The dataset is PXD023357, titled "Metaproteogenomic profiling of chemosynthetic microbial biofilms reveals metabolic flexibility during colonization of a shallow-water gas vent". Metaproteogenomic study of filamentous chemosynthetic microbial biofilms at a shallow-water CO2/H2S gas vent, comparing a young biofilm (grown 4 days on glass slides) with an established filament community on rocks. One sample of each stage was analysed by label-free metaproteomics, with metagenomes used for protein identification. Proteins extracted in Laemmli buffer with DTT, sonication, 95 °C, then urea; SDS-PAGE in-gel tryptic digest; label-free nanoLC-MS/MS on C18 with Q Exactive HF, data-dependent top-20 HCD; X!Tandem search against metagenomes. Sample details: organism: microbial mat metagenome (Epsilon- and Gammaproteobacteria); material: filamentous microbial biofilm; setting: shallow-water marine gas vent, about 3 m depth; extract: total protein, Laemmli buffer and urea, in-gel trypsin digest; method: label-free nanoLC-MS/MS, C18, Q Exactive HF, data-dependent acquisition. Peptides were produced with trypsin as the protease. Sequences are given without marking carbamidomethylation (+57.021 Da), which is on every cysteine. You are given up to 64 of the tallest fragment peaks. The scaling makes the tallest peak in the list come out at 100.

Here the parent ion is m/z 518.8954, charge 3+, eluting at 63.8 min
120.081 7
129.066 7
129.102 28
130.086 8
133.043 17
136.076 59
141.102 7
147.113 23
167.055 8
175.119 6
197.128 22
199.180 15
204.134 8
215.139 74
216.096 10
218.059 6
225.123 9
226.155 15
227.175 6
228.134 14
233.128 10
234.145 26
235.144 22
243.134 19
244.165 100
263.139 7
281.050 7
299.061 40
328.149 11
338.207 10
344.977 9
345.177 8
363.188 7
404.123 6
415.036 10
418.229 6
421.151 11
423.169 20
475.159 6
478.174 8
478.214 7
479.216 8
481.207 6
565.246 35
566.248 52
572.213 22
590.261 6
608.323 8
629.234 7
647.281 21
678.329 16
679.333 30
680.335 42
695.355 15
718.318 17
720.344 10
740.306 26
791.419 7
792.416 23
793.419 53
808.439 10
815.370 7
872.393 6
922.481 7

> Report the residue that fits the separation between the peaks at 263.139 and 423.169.
The gap is 160.030, which matches cysteine (C) with carbamidomethylation, residue mass 160.031.

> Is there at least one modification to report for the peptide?
None to report.

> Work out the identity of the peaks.
129.102 y1-H2O, 130.086 y1-NH3, 133.043 C(cam) immonium, 136.076 Y immonium, 147.113 y1, 226.155 y2-H2O, 235.144 a2, 244.165 y2, 263.139 b2, 404.123 internal GCAD, 421.151 internal CPY, 423.169 b3, 478.174 internal CPYG, 572.213 internal PAGCAD, 590.261 y5, 647.281 y6, 718.318 y7, 740.306 b6, 815.370 y8, 872.393 y9

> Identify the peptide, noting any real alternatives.
YVCPYGPAGCADPK - high, 99%

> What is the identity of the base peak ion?
The signal at m/z 244.165 is annotated y2: the last 2 residues (PK), charge 1+.